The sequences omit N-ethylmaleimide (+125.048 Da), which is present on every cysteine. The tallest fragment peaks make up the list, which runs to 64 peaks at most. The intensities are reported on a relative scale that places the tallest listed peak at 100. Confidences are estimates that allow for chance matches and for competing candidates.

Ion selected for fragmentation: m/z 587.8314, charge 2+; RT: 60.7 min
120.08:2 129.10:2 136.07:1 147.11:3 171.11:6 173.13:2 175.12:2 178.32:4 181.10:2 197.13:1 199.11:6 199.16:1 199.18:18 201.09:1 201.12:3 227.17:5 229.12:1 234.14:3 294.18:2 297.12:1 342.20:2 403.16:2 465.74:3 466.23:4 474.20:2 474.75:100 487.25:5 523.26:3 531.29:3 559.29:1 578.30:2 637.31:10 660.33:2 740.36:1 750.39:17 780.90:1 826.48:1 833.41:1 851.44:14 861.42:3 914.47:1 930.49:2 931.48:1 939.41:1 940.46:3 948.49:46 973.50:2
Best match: LLPTLNNSFR, 0.99
Mods: none; Molecular formula: C53H87N15O15; Calculated mass: 1173.6506 Da; Error: -2.0 ppm; Matched intensity: 81%; Bonds covered: 7 of 9; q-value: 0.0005; Observed mass: 1173.648 Da
Fragment annotation: 175.12 y1 +R | 523.26 y4 +NSF | 637.31 y5 +N | 750.39 y6 +L | 851.44 y7 +T | 948.49 y8 +P | 474.75 y8^2+ | 531.29 y9^2+ +L | 227.17 b2 +LL | 930.49 y8-H2O | 465.74 y8-H2O^2+ | 466.23 y8-NH3^2+ | 199.18 a2 | 171.11 int. PT-CO | 181.10 int. PT-H2O | 199.11 int. PT | 120.08 imm(F)

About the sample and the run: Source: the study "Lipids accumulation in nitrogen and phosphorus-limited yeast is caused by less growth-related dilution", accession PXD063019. Species in the dataset: Yarrowia lipolytica and Rhodotorula toruloides. Recorded for this sample: strain: IFO0880; material: cells; method: label-free data-dependent acquisition, Orbitrap Fusion Lumos. enzyme=trypsin. Ion dissociation was performed by HCD.